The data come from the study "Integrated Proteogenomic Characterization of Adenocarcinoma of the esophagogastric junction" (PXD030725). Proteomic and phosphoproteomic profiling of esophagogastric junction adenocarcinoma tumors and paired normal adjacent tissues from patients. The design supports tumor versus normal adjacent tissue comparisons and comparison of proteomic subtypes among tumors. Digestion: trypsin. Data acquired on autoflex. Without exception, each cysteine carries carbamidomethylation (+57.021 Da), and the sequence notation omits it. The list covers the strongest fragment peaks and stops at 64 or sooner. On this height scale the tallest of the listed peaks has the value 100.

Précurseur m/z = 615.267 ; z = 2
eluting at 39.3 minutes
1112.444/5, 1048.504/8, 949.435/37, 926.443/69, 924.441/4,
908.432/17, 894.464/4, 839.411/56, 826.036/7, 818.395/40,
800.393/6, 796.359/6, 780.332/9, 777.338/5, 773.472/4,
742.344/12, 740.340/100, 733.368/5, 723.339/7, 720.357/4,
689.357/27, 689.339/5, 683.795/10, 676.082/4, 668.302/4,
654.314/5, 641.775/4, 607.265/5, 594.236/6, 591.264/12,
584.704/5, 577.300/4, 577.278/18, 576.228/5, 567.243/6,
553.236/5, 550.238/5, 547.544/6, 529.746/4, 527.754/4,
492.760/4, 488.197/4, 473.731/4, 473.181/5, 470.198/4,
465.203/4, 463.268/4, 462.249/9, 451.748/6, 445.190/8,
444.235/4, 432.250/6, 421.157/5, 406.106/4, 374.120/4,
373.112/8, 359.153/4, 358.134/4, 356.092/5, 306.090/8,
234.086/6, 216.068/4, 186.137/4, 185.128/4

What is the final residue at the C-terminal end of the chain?
Residue: lysine (K).

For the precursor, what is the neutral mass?
The neutral mass is 1228.519 Da, from (m/z − 1.00728) × 2.

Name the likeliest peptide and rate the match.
{"DGMSVYDSLDK": 0.99}

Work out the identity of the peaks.
373.112,b4-H2O
444.235,y4-H2O
462.249,y4
577.278,y5
740.340,y6
839.411,y7
908.432,y8-H2O
926.443,y8

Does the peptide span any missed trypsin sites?
Zero.